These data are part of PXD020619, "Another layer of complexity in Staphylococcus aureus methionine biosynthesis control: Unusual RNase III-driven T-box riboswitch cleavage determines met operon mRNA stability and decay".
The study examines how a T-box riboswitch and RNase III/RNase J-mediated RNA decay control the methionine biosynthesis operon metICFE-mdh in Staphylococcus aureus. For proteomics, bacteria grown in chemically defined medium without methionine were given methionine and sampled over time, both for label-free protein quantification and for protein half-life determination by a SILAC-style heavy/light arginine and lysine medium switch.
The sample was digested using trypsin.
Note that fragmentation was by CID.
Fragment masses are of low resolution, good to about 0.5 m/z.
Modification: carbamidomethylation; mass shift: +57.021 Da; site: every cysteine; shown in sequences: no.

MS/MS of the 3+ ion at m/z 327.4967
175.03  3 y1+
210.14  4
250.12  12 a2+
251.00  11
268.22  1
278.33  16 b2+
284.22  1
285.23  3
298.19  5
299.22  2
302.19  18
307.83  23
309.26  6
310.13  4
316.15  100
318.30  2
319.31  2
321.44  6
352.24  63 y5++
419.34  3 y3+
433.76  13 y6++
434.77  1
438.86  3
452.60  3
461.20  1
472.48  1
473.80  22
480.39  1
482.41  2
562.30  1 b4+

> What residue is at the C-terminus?
Arginine, R.

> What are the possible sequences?
  NYFHPFR 95%

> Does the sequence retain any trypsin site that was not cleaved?
Missed cleavages: none.

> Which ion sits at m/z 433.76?
Peak at m/z 433.76, assigned y6++: the last 6 residues (YFHPFR), charge 2+.

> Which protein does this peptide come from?
Ribosomal protein L11 methyltransferase (prmA, A6QHC1), residues 114 to 120.